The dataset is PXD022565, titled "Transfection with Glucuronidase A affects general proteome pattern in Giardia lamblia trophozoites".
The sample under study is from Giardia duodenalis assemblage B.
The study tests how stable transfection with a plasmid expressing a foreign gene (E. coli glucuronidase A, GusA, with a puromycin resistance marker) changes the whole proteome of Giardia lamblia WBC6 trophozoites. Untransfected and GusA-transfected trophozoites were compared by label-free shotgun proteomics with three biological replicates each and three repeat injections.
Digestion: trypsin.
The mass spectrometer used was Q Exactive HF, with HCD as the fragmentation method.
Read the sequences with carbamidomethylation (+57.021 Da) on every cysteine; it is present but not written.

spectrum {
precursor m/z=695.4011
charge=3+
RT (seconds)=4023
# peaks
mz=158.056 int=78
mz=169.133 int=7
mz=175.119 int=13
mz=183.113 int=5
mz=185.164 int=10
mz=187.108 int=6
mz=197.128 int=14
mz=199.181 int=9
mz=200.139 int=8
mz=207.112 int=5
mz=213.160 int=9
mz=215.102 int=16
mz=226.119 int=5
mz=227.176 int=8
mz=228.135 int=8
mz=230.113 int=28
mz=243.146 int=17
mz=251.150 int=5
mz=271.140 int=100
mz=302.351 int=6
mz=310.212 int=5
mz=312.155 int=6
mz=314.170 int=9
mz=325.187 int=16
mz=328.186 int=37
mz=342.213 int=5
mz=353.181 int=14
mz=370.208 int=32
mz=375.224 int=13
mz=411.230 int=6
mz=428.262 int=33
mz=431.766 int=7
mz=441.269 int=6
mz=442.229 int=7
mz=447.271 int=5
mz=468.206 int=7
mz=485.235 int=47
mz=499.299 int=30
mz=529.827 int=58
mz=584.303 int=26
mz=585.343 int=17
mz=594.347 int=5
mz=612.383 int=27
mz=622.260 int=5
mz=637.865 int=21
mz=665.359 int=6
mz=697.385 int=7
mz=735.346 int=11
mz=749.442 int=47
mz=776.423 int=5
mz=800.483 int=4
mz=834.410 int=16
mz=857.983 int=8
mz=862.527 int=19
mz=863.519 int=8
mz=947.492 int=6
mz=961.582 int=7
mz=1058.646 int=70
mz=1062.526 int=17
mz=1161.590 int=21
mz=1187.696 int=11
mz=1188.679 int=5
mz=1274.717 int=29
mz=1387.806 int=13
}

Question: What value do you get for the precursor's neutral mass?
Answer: 2083.181 Da. Working: subtract the proton mass 1.00728 from the m/z, then multiply by 3.

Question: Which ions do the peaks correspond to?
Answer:
b(2)	271.14
b(1)	158.06
y(10)	1058.65
y(10)++	529.83
y(7)	749.44
b(4)	485.24
internal-LVD	328.19
y(4)	428.26
b(3)	370.21
y(5)	499.30
y(12)	1274.72
y(6)	612.38
b(5)	584.30
y(12)++	637.87
y(8)	862.53
y(11)-H2O++	585.34
a(2)	243.15
internal-APGV	325.19
internal-VD	215.10
internal-PV	197.13
b(3)-NH3	353.18
y(13)	1387.81
y(7)++	375.22
y(1)	175.12
y(11)	1187.70
internal-LV-CO	185.16
internal-VDV	314.17
internal-IL-CO	199.18
internal-LV	213.16
internal-IL	227.18
b(6)	697.39
b(4)-NH3	468.21
y(8)++	431.77
internal-PV-CO	169.13
internal-DVIL	441.27
y(4)-NH3	411.23
internal-VD-CO	187.11
internal-PVI	310.21
y(11)++	594.35
internal-APG	226.12
a(3)	342.21
internal-PVIH	447.27
internal-IH	251.15
y(15)++	800.48

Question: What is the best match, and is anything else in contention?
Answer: (+43.01)-NLVDVILSEPVIHLAPGVR (prob. 90%)